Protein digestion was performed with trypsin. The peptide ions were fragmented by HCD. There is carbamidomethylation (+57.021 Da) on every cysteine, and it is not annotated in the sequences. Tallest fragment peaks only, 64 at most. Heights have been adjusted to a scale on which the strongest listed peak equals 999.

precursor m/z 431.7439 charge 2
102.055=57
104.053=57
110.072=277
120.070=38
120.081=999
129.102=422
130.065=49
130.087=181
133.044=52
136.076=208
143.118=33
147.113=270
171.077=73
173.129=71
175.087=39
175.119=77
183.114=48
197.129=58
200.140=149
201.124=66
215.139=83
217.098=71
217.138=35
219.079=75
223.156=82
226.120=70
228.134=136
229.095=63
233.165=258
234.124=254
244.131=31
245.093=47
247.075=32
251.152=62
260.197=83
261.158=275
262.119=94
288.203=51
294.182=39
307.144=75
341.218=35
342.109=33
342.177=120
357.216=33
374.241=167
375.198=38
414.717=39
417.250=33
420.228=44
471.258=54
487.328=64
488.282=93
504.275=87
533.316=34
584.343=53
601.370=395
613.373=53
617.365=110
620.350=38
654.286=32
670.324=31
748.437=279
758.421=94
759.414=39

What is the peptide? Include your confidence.
NFNILNK (prob. 0.90)

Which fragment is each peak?
120.081 -> immonium F; 129.102 -> y1-H2O; 601.370 -> y5; 748.437 -> y6; 261.158 -> y2; 147.113 -> y1; 234.124 -> a2; 130.087 -> y1-NH3; 374.241 -> y3; 200.140 -> int NI-CO; 228.134 -> int NI; 262.119 -> b2; 487.328 -> y4; 584.343 -> y5-NH3; 245.093 -> b2-NH3; 341.218 -> int NIL; 357.216 -> y3-NH3; 244.131 -> y2-NH3